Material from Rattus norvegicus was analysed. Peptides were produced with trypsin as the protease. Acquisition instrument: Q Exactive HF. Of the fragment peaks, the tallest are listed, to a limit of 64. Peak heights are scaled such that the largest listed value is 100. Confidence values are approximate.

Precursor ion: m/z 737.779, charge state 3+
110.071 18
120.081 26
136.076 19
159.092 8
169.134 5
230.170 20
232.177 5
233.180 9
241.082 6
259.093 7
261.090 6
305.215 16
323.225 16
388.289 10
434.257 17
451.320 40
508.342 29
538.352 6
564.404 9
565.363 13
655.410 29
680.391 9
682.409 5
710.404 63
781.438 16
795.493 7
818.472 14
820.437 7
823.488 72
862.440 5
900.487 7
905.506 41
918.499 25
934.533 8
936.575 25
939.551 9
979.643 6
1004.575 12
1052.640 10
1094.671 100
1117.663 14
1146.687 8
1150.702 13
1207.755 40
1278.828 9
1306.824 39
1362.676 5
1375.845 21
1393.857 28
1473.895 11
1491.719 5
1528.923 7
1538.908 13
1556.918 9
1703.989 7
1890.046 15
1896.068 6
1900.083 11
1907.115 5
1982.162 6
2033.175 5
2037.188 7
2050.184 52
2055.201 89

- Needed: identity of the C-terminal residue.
  Lysine, i.e. K.

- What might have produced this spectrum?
  * (+304.21)-EK(+304.21)LDLVSYFGK(+304.21): high, 99%

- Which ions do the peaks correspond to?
  y1 +K(+304.21) (451.320), y2 +G (508.342), y3 +F (655.410), y4 +Y (818.472), y5 +S (905.506), y6 +V (1004.575), y7 +L (1117.663), b1 +(+304.21)-E (434.257), b3 +K(+304.21)L (979.643), b4 +D (1094.671), b5 +L (1207.755), b6 +V (1306.824), b7 +S (1393.857), b8 +Y (1556.918), b9 +F (1703.989), b7-H2O (1375.845), b8-H2O (1538.908), a6 (1278.828), a8 (1528.923), imm(F) (120.081), imm(Y) (136.076), tag ion (305.215)

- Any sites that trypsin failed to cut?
  1 missed: after K2.

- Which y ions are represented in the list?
  y1, y2, y3, y4, y5, y6 and y7.

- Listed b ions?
  b1, b3, b4, b5, b6, b7, b8 and b9.